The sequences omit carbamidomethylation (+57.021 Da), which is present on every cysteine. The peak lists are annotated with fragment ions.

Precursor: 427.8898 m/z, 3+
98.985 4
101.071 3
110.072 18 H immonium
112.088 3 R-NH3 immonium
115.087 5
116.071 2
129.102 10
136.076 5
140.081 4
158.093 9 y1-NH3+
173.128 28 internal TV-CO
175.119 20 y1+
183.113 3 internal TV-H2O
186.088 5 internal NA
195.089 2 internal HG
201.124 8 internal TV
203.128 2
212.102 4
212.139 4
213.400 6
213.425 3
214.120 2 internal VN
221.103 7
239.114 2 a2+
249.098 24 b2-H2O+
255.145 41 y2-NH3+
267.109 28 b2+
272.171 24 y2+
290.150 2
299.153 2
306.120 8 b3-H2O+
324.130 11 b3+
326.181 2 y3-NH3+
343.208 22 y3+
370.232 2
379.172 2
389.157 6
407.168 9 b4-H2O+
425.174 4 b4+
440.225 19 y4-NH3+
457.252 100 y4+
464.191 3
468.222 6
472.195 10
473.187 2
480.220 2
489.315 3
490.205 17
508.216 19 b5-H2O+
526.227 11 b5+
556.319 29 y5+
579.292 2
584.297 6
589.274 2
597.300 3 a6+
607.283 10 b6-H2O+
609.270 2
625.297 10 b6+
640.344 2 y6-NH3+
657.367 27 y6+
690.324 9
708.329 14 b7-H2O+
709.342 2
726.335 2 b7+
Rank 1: EHGTTVTVNAPR 99%
Mass error: +0.2 ppm | Intensity explained: 79% | Backbone bonds with an ion: 10 of 11 | Organism: Dreissena polymorpha | Neutral mass: 1280.648 Da | Order taken from the database: E1-H2

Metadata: Taxonomy: Dreissena polymorpha. Cleavage enzyme: trypsin. The instrument used was Q Exactive HF.